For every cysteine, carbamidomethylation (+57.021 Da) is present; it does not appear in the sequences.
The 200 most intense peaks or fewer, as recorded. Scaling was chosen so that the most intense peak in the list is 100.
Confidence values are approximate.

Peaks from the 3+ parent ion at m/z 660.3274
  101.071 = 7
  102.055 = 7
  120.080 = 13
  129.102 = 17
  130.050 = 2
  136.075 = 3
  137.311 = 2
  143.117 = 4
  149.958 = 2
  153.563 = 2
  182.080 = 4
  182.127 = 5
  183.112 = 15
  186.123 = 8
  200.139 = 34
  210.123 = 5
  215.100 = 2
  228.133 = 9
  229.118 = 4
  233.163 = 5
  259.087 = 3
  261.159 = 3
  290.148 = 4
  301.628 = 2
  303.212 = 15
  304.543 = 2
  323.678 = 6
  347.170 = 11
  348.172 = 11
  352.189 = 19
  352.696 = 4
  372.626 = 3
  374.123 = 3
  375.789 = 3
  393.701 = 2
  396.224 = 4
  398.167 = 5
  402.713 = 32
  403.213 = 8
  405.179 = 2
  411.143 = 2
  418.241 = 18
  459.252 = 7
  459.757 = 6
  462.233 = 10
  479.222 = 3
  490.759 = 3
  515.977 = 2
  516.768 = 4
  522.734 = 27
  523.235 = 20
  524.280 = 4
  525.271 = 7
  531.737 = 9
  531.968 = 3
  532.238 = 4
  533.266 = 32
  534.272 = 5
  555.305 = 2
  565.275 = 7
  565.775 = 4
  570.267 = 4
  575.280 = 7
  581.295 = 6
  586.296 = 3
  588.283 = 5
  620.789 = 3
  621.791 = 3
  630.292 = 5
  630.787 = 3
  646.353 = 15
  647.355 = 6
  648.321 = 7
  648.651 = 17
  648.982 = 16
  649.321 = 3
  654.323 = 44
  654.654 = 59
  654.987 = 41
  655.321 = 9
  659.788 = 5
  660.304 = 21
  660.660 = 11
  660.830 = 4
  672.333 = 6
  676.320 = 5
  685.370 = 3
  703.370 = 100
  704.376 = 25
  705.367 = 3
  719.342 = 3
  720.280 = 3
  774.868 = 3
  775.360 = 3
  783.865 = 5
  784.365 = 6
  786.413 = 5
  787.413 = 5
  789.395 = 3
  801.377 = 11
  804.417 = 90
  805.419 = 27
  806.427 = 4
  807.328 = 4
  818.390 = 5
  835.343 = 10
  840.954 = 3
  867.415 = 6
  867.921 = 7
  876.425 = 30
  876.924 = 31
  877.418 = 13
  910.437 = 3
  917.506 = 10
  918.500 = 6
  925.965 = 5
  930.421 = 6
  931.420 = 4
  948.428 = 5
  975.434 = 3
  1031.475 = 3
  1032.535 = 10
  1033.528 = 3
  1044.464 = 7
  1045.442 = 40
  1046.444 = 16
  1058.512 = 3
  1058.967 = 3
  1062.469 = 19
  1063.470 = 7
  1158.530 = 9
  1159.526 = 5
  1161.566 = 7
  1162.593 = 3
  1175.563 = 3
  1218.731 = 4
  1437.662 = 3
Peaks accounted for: 303.212 [y2 +RK], 418.241 [y3 +D], 533.266 [y4 +D], 646.353 [y5 +I], 323.678 [y5++], 703.370 [y6 +G], 352.189 [y6++], 804.417 [y7 +T], 402.713 [y7++], 917.506 [y8 +L], 459.252 [y8++], 1032.535 [y9 +D], 516.768 [y9++], 1161.566 [y10 +E], 581.295 [y10++], 1437.662 [y12 +FE], 719.342 [y12++], 783.865 [y13++ +E], 876.425 [y15++ +GK], 925.965 [y16++ +V], 228.133 [b2 +QV], 818.390 [b7], 1062.469 [b9 +ED], 531.737 [b9++], 1175.563 [b10 +L], 588.283 [b10++], 129.102 [y1-H2O], 685.370 [y6-H2O], 786.413 [y7-H2O], 393.701 [y7-H2O++], 774.868 [y13-H2O++], 775.360 [y13-NH3++], 867.415 [y15-H2O++], 210.123 [b2-H2O], 396.224 [b4-NH3], 524.280 [b5-H2O], 525.271 [b5-NH3], 672.333 [b6-NH3], 801.377 [b7-NH3], 930.421 [b8-NH3], 1044.464 [b9-H2O], 1045.442 [b9-NH3], 522.734 [b9-H2O++], 1158.530 [b10-NH3], 630.292 [b11-NH3++], 101.071 [a1], 200.139 [a2], 654.323 [parent-H2O+++], 654.654 [parent-NH3+++], 186.123 [internal GK], 229.118 [internal DL], 462.233 [internal GKEF], 102.055 [imm. E], 120.080 [imm. F], 403.213 [y7++ M+1], 459.757 [y8++ M+1], 523.235 [b9-H2O++ M+1], 532.238 [b9++ M+1], 534.272 [y4 M+1], 647.355 [y5 M+1], 654.987 [parent-NH3+++ M+1], 655.321 [parent-NH3+++ M+2], 704.376 [y6 M+1], 784.365 [y13++ M+1], 787.413 [y7-H2O M+1], 805.419 [y7 M+1], 806.427 [y7 M+2], 867.921 [y15-H2O++ M+1], 876.924 [y15++ M+1], 877.418 [y15++ M+2], 931.420 [b8-NH3 M+1], 1046.444 [b9-NH3 M+1], 1063.470 [b9 M+1], 1159.526 [b10-NH3 M+1]
Putative IDs: {"QVGKEFEEDLTGIDDRK": 0.99}
Mods: none
Chemical formula: C84H135N23O32
Calculated mass: 1977.9643 Da
Mass error: -2.0 ppm
Explained intensity: 78%
From protein: Retinol-binding protein 1 (RBP1, P09455)
Neutral mass: 1977.960 Da
Order taken from the database: G3-K4, F6-E7, R16-K17

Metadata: Organism: Homo sapiens. The technique used to fragment the peptides was HCD.